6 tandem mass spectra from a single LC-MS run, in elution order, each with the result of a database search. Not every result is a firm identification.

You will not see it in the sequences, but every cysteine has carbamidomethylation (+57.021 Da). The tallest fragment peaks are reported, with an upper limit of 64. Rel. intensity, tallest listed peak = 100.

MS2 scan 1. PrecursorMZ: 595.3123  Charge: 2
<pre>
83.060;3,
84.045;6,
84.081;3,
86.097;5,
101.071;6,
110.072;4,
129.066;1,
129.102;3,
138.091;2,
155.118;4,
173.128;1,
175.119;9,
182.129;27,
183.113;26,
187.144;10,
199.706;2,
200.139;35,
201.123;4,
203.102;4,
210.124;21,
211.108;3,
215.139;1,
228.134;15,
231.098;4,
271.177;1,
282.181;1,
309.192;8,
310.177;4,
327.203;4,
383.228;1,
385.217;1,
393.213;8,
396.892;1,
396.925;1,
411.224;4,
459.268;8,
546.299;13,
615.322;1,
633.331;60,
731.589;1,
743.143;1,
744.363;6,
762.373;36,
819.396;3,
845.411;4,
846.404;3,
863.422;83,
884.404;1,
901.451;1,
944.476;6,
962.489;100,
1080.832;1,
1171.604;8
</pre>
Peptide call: QVVTESSGNIR (confidence 0.99)
Theoretical neutral mass: 1188.6099 Da
Explained intensity: 84%
Source protein: Glycogen debranching enzyme (A0A3Q0KC14)
Fragment ions: 175.12 y1, 459.27 y4, 546.30 y5, 633.33 y6, 762.37 y7, 863.42 y8, 962.49 y9, 228.13 b2, 327.20 b3, 271.18 y2-NH3, 385.22 y3-NH3, 615.32 y6-H2O, 744.36 y7-H2O, 845.41 y8-H2O, 944.48 y9-H2O, 210.12 b2-H2O, 211.11 b2-NH3, 309.19 b3-H2O, 310.18 b3-NH3, 411.22 b4-NH3, 884.40 b9-H2O, 101.07 a1, 200.14 a2, 173.13 internal VT-CO, 183.11 internal VT-H2O, 201.12 internal VT, 203.10 internal TE-CO, 231.10 internal TE, 84.05 imm E-H2O, 86.10 imm L/I

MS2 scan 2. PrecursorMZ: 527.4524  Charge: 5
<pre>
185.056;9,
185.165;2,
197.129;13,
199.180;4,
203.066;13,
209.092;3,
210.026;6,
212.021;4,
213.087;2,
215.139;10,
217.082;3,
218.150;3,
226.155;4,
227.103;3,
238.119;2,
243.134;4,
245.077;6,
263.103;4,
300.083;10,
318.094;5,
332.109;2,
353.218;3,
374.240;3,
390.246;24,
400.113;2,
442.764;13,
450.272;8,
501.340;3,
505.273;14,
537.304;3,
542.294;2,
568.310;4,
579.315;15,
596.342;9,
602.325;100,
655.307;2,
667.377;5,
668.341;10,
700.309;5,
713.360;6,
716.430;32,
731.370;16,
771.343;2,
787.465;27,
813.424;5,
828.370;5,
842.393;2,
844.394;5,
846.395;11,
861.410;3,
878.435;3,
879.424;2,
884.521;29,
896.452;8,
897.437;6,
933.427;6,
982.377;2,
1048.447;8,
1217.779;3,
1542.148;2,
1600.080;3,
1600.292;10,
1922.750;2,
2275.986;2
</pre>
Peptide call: EIKPEQDGKLENGFDSDEPDSKR (confidence 0.90)
Theoretical neutral mass: 2632.2253 Da
Explained intensity: 56%
Source protein: Putative p30 dbc protein (G4VSY1)
Fragment ions: 390.25 y3, 505.27 y4, 602.33 y5, 731.37 y6, 846.40 y7, 933.43 y8, 1048.45 y9, 243.13 b2, 897.44 b8, 713.36 y6-H2O, 353.22 b3-H2O, 450.27 b4-H2O, 579.32 b5-H2O, 879.42 b8-H2O, 842.39 b15-NH3++, 215.14 a2, 185.06 internal DS-H2O, 203.07 internal DS, 209.09 internal PE-H2O, 213.09 internal PD, 217.08 internal DE-CO, 226.16 internal KP, 227.10 internal PE, 245.08 internal DE, 263.10 internal FD, 300.08 internal DSD-H2O, 318.09 internal DSD, 332.11 internal SDE, 655.31 internal PEQDGK
Likely co-fragmented peptide: AVPASQALVAK, 2+, precursor 527.82. Ions: 218.15 y2, 501.34 y5, 716.43 y7, 787.47 y8, 884.52 y9

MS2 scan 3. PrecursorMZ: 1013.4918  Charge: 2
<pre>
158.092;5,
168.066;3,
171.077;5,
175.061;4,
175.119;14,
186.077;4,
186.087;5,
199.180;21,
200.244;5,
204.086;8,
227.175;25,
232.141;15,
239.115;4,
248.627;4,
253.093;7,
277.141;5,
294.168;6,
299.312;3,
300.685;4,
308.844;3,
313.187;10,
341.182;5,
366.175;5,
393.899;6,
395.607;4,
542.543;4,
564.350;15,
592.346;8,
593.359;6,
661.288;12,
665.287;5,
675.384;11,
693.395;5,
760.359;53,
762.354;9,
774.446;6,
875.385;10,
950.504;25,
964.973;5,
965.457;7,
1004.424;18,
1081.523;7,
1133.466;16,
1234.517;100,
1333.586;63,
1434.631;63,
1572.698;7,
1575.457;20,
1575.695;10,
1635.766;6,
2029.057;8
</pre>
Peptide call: LLLDHTVTEEDVGNEEGR (confidence 0.99)
Theoretical neutral mass: 2024.9651 Da
Explained intensity: 70%
Fragment ions: 175.12 y1, 232.14 y2, 661.29 y6, 760.36 y7, 875.39 y8, 1004.42 y9, 1133.47 y10, 1234.52 y11, 1333.59 y12, 1434.63 y13, 227.18 b2, 592.35 b5, 693.40 b6, 158.09 y1-NH3, 675.38 b6-H2O, 774.45 b7-H2O, 199.18 a2, 564.35 a5, 239.12 internal HT, 253.09 internal DH, 366.18 internal LDH

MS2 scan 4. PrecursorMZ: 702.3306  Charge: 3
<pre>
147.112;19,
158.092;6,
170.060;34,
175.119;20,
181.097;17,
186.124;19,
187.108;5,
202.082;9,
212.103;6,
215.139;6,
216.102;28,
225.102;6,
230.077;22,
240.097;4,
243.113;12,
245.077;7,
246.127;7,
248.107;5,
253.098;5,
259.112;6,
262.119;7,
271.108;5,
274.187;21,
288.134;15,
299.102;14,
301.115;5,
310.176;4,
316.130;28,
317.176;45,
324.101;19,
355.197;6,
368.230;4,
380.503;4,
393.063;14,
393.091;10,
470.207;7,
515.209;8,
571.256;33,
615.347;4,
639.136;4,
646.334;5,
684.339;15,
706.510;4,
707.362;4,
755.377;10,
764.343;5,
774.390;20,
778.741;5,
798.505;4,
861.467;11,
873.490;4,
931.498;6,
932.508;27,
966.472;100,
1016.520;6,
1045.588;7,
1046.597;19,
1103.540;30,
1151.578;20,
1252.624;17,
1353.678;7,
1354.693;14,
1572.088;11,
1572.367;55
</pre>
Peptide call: WEYCLTTGKPNAITCYK (confidence 0.99)
Theoretical neutral mass: 2103.9758 Da
Explained intensity: 30%
Fragment ions: 147.11 y1, 310.18 y2, 470.21 y3, 571.26 y4, 684.34 y5, 755.38 y6, 966.47 y8, 1151.58 y10, 1252.62 y11, 1353.68 y12, 316.13 b2, 288.13 a2

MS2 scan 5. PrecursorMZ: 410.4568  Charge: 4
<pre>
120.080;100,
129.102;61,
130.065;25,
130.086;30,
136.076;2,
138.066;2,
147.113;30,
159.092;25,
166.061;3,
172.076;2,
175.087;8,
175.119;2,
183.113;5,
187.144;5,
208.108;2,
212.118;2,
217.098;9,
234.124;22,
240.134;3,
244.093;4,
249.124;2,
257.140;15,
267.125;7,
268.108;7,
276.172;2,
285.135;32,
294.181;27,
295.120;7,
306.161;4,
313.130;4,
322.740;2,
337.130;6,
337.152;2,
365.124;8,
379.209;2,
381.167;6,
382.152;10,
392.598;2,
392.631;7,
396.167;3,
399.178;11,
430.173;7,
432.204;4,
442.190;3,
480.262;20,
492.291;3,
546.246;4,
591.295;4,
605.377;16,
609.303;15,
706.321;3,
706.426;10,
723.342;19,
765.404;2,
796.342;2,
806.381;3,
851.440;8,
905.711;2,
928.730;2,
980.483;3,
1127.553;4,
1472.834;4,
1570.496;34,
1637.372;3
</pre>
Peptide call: INFHFEKNEWFK (confidence 0.99)
Theoretical neutral mass: 1637.7991 Da
Explained intensity: 63%
Source protein: Set, putative (G4LY72)
Fragment ions: 147.11 y1, 294.18 y2, 480.26 y3, 609.30 y4, 723.34 y5, 851.44 y6, 980.48 y7, 1127.55 y8, 306.16 b7+++, 129.10 y1-H2O, 130.09 y1-NH3, 276.17 y2-H2O, 591.30 y4-H2O, 706.32 y5-NH3, 244.09 internal NE, 257.14 internal FH-CO, 285.14 internal FH, 399.18 internal NFH, 430.17 internal NEW, 432.20 internal FHF, 546.25 internal NFHF, 120.08 imm F, 159.09 imm W

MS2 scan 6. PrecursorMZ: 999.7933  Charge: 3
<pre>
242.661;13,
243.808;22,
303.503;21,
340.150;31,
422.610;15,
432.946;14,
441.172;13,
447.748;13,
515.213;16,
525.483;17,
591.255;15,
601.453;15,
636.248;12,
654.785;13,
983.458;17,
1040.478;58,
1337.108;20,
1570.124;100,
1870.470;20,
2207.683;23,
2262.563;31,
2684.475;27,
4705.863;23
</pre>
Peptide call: [Gln->pyro-Glu]-QVEIDSQQCMLEILDTAGTEQFTAMR (confidence 0.60)
Fragment ions: 983.46 y8, 1040.48 y9, 340.15 b3

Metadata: Sample origin: Schistosoma mansoni. The sample: material: esophageal fragment; time: adult, 45 days after mouse infection. Proteins were subjected to digestion with trypsin.